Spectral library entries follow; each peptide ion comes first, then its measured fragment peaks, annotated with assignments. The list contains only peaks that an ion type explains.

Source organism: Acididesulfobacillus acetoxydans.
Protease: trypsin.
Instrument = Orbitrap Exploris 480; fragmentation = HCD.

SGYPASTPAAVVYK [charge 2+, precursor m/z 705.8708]
136.076 / 100 <immonium Y> | 552.311 / 90 <y11++> | 747.443 / 68 <y7+> | 935.524 / 61 <y9+> | 1103.615 / 58 <y11+> |
1006.563 / 35 <y10+> | 169.098 / 30 <int PA> | 141.103 / 23 <int PA-CO> | 543.306 / 21 <y11-H2O++> | 848.491 / 21 <y8+> |
310.178 / 12 <y2+> | 409.247 / 11 <y3+> | 256.131 / 11 <int PAS> | 308.126 / 10 <b3+> | 357.178 / 10 <int PAST> |
438.273 / 8 <int PAAVV> | 147.114 / 7 <y1+> | 633.844 / 7 <y12++> | 508.319 / 6 <y4+> | 339.206 / 5 <int PAAV> |
405.179 / 5 <b4+> | 476.214 / 4 <b5+> | 579.351 / 4 <y5+> | 448.219 / 4 <a5+> | 238.120 / 4 <int PAS-H2O> |
601.336 / 3 <int PAAVVY> | 129.103 / 3 <y1-H2O+> | 415.744 / 2 <y8-H2O++> | 261.125 / 2 <int YP> | 650.388 / 2 <y6+> |
377.183 / 2 <a4+> | 145.061 / 2 <b2+> | 332.161 / 2 <int YPA>
P(correct): 0.99

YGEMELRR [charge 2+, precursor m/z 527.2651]
136.076 / 100 <immonium Y> | 175.120 / 56 <y1+> | 873.429 / 47 <y7-NH3+> | 352.700 / 36 <y5++> | 518.753 / 34 <precursor-NH3++> |
221.093 / 27 <b2+> | 687.364 / 24 <y5-NH3+> | 445.731 / 23 <y7++> | 350.135 / 23 <b3+> | 879.407 / 23 <b7+> |
518.264 / 19 <precursor-H2O++> | 556.321 / 15 <y4-NH3+> | 816.417 / 14 <y6-NH3+> | 112.088 / 13 <immonium R-NH3> | 102.055 / 11 <immonium E> |
444.302 / 10 <y3+> | 890.449 / 10 <y7+> | 193.098 / 9 <a2+> | 427.277 / 8 <y3-NH3+> | 417.219 / 7 <y6++> |
704.387 / 7 <y5+> | 159.077 / 7 <int GE-CO> | 833.432 / 6 <y6+> | 187.072 / 6 <int GE> | 573.346 / 6 <y4+> |
851.412 / 5 <a7+> | 129.115 / 5 <immonium R>
P(correct): 0.99